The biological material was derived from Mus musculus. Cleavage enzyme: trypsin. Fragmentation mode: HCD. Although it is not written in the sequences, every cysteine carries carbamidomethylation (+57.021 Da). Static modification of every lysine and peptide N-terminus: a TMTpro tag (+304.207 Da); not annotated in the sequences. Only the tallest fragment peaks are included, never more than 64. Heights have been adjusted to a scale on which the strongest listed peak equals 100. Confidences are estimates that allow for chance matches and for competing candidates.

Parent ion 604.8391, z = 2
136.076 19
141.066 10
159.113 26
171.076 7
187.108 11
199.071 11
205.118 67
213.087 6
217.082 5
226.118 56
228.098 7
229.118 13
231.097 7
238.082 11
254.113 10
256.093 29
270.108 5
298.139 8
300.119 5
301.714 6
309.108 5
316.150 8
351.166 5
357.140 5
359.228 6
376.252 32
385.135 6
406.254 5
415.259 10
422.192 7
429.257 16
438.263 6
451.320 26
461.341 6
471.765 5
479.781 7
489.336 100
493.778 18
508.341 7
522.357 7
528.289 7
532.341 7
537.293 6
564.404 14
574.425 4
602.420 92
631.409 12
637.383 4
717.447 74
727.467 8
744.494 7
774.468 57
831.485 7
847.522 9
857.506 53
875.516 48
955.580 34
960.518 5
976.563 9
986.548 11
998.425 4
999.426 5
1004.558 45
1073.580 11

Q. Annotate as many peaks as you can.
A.
187.108,y2-H2O
199.071,internal ES-H2O
205.118,y2
213.087,internal TE-H2O
217.082,internal ES
229.118,internal ID
231.097,internal TE
316.150,y3-H2O
376.252,b1
461.341,a2
489.336,b2
574.425,a3
602.420,b3
717.447,b4
774.468,b5
847.522,a6
857.506,b6-H2O
875.516,b6
976.563,a7
986.548,b7-H2O
1004.558,b7
1073.580,b8-H2O

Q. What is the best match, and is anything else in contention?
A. AIIDGTESV
Assignment confidence: 99%

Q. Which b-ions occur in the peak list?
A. b1, b2, b3, b4, b5, b6 and b7.